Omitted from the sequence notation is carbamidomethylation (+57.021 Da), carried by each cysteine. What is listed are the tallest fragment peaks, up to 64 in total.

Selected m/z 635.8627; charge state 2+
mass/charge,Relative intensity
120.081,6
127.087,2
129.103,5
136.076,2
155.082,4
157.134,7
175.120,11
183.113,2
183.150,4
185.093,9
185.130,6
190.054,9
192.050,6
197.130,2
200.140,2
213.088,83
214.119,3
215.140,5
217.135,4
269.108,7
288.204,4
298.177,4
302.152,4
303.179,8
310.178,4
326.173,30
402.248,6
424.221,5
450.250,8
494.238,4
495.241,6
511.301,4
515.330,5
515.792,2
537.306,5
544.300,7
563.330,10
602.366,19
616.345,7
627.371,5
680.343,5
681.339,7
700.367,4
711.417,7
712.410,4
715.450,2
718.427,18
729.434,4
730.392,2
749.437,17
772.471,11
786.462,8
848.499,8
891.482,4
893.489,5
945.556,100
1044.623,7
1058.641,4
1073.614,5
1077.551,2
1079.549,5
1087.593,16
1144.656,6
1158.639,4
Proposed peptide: PDIPVSVIFGAR [0.99]
Modifications: none | Molecular formula: C59H95N15O16 | Theoretical neutral mass: 1269.7081 Da | Precursor mass error: +2.1 ppm | Matched intensity: 51% | Protein match: 1-acylglycerol-3-phosphate O-acyltransferase ABHD5 (ABHD5, Q8WTS1) | Protein positions: 286-297 | Species: Homo sapiens | Precursor neutral mass: 1269.711 Da
Ion assignments:
- 945.556: y9
- 213.088: b2
- 326.173: b3
- 749.437: y7
- 175.120: y1
- 563.330: y5
- 185.093: a2
- 303.179: y3
- 848.499: y8
- 450.250: y4
- 120.081: imm F
- 1058.641: y10
- 298.177: a3
- 197.130: PV internal

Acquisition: The sample comes from Homo sapiens. Fragmentation: HCD.